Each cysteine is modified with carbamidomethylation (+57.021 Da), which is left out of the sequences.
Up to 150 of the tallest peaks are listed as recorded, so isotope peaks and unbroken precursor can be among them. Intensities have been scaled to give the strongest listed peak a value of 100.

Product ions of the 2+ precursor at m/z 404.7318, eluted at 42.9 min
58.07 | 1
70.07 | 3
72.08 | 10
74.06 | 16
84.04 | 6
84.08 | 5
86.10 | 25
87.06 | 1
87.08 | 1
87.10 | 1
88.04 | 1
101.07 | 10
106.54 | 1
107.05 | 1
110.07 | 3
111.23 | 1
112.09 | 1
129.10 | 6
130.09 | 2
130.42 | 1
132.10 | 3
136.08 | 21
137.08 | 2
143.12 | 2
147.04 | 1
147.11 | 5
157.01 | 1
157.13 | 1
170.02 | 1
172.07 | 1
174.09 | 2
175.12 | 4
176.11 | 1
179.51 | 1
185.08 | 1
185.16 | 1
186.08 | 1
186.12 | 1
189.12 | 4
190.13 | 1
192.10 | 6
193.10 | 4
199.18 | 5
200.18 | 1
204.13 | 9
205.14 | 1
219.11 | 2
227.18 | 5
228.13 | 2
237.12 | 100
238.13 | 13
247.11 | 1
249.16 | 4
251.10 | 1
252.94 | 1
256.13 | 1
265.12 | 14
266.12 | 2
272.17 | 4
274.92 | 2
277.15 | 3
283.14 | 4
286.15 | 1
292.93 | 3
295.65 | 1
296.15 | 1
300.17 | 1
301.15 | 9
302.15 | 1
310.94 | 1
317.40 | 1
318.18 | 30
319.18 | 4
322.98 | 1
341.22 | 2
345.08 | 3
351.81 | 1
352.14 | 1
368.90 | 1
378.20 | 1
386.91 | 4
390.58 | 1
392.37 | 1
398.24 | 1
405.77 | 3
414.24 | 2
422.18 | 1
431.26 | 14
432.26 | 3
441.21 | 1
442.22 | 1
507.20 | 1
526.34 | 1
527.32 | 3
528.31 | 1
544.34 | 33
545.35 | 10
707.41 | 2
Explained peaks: [(147.11, "y1 +K"), (204.13, "y2 +G"), (318.18, "y3 +N"), (431.26, "y4 +I"), (544.34, "y5 +L"), (707.41, "y6 +Y"), (265.12, "b2 +TY"), (378.20, "b3 +L"), (129.10, "y1-H2O"), (130.09, "y1-NH3"), (186.12, "y2-H2O"), (300.17, "y3-H2O"), (301.15, "y3-NH3"), (414.24, "y4-NH3"), (527.32, "y5-NH3"), (247.11, "b2-H2O"), (74.06, "a1"), (237.12, "a2"), (172.07, "int NG"), (199.18, "int LI-CO"), (227.18, "int LI"), (228.13, "int IN"), (249.16, "int YL-CO"), (277.15, "int YL"), (341.22, "int LIN"), (398.24, "int LING"), (84.08, "imm K-NH3"), (86.10, "imm L/I"), (87.06, "imm N"), (136.08, "imm Y"), (87.10, "imm L/I 13C"), (137.08, "imm Y 13C"), (200.18, "int LI-CO 13C"), (205.14, "y2 13C"), (238.13, "a2 13C"), (266.12, "b2 13C"), (302.15, "y3-NH3 13C"), (319.18, "y3 13C"), (432.26, "y4 13C"), (545.35, "y5 13C")]
Suggested sequence: TYLINGK
How sure: secure
Mass error: -0.0 ppm
Backbone bonds with an ion: 6 of 6
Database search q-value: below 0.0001
Protein: Ribonuclease R (rnr, A0ABM5M0Y5)
Residues: 574-580
Neutral mass: 807.449 Da

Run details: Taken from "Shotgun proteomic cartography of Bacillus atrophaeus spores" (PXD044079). Organism(s): Bacillus atrophaeus ATCC 9372. The sample: strain: ATCC 9372; material: spores; extract: SDS-PAGE single band, trypsin digest. For digestion, trypsin was used. Acquisition was done on Q Exactive HF.